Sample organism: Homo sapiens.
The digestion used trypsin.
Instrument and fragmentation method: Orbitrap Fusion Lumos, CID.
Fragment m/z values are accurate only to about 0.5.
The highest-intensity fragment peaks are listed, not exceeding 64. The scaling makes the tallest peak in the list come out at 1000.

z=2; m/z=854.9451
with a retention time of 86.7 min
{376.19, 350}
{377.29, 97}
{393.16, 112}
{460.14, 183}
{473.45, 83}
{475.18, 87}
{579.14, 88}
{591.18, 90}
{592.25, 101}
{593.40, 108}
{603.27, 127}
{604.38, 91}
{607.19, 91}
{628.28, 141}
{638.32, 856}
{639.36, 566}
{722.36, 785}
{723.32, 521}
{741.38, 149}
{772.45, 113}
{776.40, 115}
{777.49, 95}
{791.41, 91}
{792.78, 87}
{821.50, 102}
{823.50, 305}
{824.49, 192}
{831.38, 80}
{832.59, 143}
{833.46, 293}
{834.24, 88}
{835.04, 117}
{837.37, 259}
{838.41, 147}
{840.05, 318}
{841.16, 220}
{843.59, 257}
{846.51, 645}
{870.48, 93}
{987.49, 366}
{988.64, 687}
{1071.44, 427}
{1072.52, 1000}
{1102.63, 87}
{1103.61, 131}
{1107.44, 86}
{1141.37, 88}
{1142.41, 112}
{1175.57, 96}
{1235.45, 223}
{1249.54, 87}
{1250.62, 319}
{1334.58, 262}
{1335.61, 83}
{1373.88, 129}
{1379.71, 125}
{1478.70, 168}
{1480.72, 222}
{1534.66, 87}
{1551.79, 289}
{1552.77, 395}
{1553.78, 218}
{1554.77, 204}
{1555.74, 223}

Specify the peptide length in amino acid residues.
Its length is 10 residues.

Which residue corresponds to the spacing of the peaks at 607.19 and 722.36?
Taking the difference yields 115.17, in agreement with aspartate (D), residue mass 115.03.

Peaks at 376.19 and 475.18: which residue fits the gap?
The separation is 98.99, consistent with valine (V) at residue mass 99.07.

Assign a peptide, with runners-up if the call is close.
(+229.16)-TEFDFSDYVK(+229.16) (high, 99%)

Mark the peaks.
* 376.19 = y1
* 377.29 = y1 iso1
* 460.14 = b2
* 475.18 = y2
* 607.19 = b3
* 638.32 = y3
* 722.36 = b4
* 987.49 = y6
* 1071.44 = b7
* 1102.63 = y7
* 1249.54 = y8

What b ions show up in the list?
b2, b3, b4 and b7.

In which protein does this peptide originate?
Integrin alpha-L (ITGAL, P20701), residues 204 to 213.

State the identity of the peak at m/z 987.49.
m/z 987.49, ion y6, the last 6 residues (FSDYVK), charge 1+.